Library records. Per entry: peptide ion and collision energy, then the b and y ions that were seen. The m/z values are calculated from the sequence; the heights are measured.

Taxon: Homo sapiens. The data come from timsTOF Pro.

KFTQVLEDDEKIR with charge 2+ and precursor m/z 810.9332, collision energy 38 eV
"288.20","999" y2
"1116.59","880" y9
"775.39","752" y6
"545.34","715" y4
"1017.52","669" y8
"1076.53","541" b9
"717.43","504" b6
"660.37","486" y5
"904.44","477" y7
"377.22","467" b3
"604.35","449" b5
"961.50","422" b8
"505.28","358" b4
"846.47","275" b7
"416.30","247" y3
"1244.65","202" y10
"1345.70","92" y11

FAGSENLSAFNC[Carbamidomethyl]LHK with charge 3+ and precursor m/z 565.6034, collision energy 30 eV
"284.17","999" y2
"557.29","546" y4
"976.47","502" y8
"445.22","366" y7²⁺
"818.40","289" y6
"889.43","289" y7
"336.17","257" y5²⁺
"602.30","257" y10²⁺
"774.37","246" y14²⁺
"606.25","142" b6
"219.11","115" b2
"738.85","115" y13²⁺
"1203.59","115" y10
"671.33","55" y5
"806.37","55" b8

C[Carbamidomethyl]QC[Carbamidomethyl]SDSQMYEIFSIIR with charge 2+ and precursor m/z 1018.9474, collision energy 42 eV
"449.13","999" b3
"289.10","907" b2
"488.32","884" y4
"877.51","838" y7
"635.39","758" y5
"401.29","746" y3
"1171.62","700" y9
"997.32","528" b8
"1040.58","413" y8
"288.20","390" y2
"1160.38","333" b9
"738.22","276" b6
"748.47","253" y6
"651.19","126" b5
"866.28","115" b7

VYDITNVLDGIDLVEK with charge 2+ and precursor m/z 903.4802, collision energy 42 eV
"378.17","999" b3
"773.44","603" y7
"1001.55","539" y9
"603.33","344" y5
"375.22","331" y3
"592.30","326" b5
"706.34","295" b6
"1100.62","256" y10
"276.16","241" y2
"888.47","225" y8
"805.41","181" b7
"1315.71","173" y12
"1214.66","148" y11
"488.31","137" y4
"716.42","124" y6
"491.25","122" b4
"1203.63","119" b11
"918.49","57" b8
"1543.82","28" y14
"1033.52","26" b9

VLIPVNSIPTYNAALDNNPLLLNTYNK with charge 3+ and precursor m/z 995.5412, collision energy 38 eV
"933.58","999" b9
"595.33","749" y10²⁺
"1075.61","603" y9
"894.47","541" y16²⁺
"261.16","500" y2
"1330.19","500" y24²⁺
"639.31","479" y5
"1075.05","468" y19²⁺
"525.27","302" y4
"836.52","239" b8
"865.48","239" y7
"424.22","125" y3
"752.39","114" y6

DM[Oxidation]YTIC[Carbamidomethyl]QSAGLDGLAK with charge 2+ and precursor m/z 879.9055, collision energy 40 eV
"527.18","999" b4
"426.13","474" b3
"263.07","465" b2
"744.43","456" y8
"1119.55","396" y11
"218.15","344" y2
"616.37","336" y6
"673.39","319" y7
"503.28","297" y5
"388.26","289" y4
"800.30","284" b6
"331.23","280" y3
"831.46","276" y9
"640.26","254" b5
"959.52","198" y10
"1496.74","134" y14
"1333.68","129" y13
"1232.63","108" y12
"928.35","103" b7
"1256.53","95" b11
"1086.42","43" b9

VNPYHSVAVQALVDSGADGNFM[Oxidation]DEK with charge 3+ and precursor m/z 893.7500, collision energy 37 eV
"548.28","999" b10²⁺
"583.80","999" b11²⁺
"640.34","725" b12²⁺
"747.39","715" b14²⁺
"1400.56","588" y13
"486.19","578" y8²⁺
"790.91","578" b15²⁺
"854.94","558" b17²⁺
"1034.98","529" y20²⁺
"1186.47","500" y11
"700.79","490" y13²⁺
"538.22","480" y4
"611.29","450" b5
"1095.56","441" b10
"1099.44","421" y10
"868.43","411" b8
"757.33","401" y14²⁺
"967.50","392" b9
"1301.49","392" y12
"689.88","372" b13²⁺
"685.29","362" y5
"1279.68","362" b12
"797.39","343" b7
"856.88","343" y16²⁺
"276.16","284" y2
"971.38","284" y8
"391.18","274" y3
"1042.41","255" y9
"1166.60","225" b11
"856.35","215" y7
"799.33","196" y6
"698.33","118" b6

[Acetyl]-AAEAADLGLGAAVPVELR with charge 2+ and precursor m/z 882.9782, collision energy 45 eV
"613.37","999" y5
"911.53","707" y9
"385.17","700" b4
"314.13","572" b3
"571.24","569" b6
"456.21","565" b5
"741.34","427" b8
"783.47","304" y7
"854.51","290" y8
"1081.64","282" y11
"684.32","270" b7
"417.25","263" y3
"288.20","217" y2
"712.44","210" y6
"911.45","147" b10
"1024.61","140" y10
"1053.52","116" b12
"982.48","80" b11
"1380.78","53" y14
"1451.82","29" y15
"1194.72","27" y12
"854.43","24" b9
"1309.75","24" y13

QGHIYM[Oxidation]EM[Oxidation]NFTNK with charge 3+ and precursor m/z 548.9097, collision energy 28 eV
"770.35","999" y6
"300.15","977" b5²⁺
"875.37","858" b7
"509.27","825" y4
"730.32","782" y11²⁺
"450.20","771" y7²⁺
"599.29","771" b5
"261.16","727" y2
"568.73","695" b9²⁺
"323.15","640" b3
"362.20","619" y3
"438.19","597" b7²⁺
"642.26","532" b10²⁺
"899.39","532" y7
"1136.45","532" b9
"623.31","521" y5
"1022.41","467" b8
"746.33","413" b6
"436.23","293" b4
"1046.43","293" y8
"605.25","228" y9²⁺
"1283.52","130" b10